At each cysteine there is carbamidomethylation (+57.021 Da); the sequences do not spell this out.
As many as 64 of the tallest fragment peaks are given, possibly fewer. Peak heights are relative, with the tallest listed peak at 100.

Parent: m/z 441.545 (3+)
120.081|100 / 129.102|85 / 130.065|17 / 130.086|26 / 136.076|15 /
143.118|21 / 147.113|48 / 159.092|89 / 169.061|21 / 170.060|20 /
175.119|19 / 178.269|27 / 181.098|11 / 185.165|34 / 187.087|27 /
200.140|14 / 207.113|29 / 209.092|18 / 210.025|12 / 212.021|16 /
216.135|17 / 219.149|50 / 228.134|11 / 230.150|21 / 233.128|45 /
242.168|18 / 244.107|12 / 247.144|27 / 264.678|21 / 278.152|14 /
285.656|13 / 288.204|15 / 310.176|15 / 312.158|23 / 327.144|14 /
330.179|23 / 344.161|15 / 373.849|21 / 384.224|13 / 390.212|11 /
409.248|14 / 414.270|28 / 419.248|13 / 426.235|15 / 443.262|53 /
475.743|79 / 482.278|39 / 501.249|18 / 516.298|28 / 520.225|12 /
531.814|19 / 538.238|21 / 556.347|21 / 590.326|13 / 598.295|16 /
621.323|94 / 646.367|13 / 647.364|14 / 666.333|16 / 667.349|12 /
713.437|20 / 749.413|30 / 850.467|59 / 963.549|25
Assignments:
m/z 147.113: y1 +K
m/z 278.152: y2 +M
m/z 538.238: y4 +EM
m/z 666.333: y5 +K
m/z 390.212: y6^2 +L
m/z 475.743: y8^2 +GN
m/z 129.102: y1-H2O
m/z 130.086: y1-NH3
m/z 520.225: y4-H2O
m/z 169.061: b2-H2O
m/z 159.092: imm. W
Peptide: EGWGNLKEMMK - very strong
Molecular formula: C57H91N15O17S2
Theoretical neutral mass: 1321.6159 Da
Explained intensity: 25%
Backbone bonds with an ion: 6 of 10
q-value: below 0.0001
Species: Mus musculus

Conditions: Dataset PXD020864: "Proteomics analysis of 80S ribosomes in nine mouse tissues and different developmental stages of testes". Sample organism: Mus musculus. The sample: material: kidney; time: adult; extract: 80S ribosome (monosome) proteins. Enzymatic digestion was performed using trypsin. MS instrument: Orbitrap Fusion Lumos | fragmentation: HCD.